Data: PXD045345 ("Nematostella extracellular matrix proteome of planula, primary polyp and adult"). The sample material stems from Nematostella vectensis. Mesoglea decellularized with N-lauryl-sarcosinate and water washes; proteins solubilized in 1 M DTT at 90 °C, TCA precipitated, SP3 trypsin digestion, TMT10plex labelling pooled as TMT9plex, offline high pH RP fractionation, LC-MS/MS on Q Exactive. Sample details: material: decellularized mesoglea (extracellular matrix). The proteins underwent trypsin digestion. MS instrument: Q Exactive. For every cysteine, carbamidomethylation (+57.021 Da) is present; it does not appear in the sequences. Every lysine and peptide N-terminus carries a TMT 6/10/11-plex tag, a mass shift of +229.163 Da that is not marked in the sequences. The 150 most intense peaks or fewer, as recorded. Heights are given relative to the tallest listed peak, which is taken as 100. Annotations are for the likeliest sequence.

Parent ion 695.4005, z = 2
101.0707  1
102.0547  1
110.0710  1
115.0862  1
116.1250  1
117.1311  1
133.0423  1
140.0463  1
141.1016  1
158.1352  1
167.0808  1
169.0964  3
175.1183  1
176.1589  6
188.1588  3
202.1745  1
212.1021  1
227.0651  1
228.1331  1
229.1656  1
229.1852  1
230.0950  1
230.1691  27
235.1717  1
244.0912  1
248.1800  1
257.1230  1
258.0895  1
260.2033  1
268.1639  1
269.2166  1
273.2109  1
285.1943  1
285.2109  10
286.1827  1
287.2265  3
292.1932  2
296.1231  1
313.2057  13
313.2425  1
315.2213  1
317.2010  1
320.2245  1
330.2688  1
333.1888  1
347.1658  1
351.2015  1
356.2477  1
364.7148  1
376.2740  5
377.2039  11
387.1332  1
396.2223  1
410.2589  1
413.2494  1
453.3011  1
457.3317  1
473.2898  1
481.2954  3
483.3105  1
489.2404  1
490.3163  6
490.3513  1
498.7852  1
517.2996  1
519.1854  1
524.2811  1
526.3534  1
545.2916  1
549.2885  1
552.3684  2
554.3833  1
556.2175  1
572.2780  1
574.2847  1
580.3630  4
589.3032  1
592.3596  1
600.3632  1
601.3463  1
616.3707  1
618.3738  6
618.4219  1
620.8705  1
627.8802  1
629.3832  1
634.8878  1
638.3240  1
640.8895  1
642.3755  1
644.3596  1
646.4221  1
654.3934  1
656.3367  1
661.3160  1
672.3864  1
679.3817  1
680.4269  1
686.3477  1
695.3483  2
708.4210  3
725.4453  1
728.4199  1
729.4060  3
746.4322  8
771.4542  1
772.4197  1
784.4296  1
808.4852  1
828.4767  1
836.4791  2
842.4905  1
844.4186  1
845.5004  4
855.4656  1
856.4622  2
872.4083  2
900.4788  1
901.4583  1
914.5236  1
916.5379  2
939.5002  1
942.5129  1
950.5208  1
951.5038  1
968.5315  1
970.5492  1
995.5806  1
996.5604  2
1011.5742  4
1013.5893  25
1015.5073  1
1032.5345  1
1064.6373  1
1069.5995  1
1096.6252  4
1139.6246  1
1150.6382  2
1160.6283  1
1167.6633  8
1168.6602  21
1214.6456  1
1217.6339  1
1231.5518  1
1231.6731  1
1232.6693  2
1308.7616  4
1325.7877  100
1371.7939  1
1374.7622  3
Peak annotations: 376.2740 y1 +K | 490.3163 y2 +N | 618.3738 y3 +Q | 746.4322 y4 +Q | 845.5004 y5 +V | 916.5379 y6 +A | 1013.5893 y7 +P | 377.2039 b1 +M(ox) | 545.2916 b3 +PA | 644.3596 b4 +V | 772.4197 b5 +Q | 900.4788 b6 +Q | 473.2898 y2-NH3 | 600.3632 y3-H2O | 601.3463 y3-NH3 | 728.4199 y4-H2O | 729.4060 y4-NH3 | 828.4767 y5-NH3 | 996.5604 y7-NH3 | 498.7852 y7-NH3(2+) | 410.2589 b2-CH4SO | 481.2954 b3-CH4SO | 580.3630 b4-CH4SO | 708.4210 b5-CH4SO | 836.4791 b6-CH4SO | 950.5208 b7-CH4SO | 517.2996 a3 | 616.3707 a4 | 268.1639 PAV internal | 396.2223 PAVQ internal | 524.2811 PAVQQ internal | 638.3240 PAVQQN internal | 101.0707 imm. Q | 230.1691 whole tag
Call: M(ox)PAVQQNK
Est. probability: 99%
PTMs: oxidation on M1
Calculated mass: 1388.7852 Da
Matched intensity: 33%
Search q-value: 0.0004
Organism: Nematostella vectensis
Stretches of unproven order: none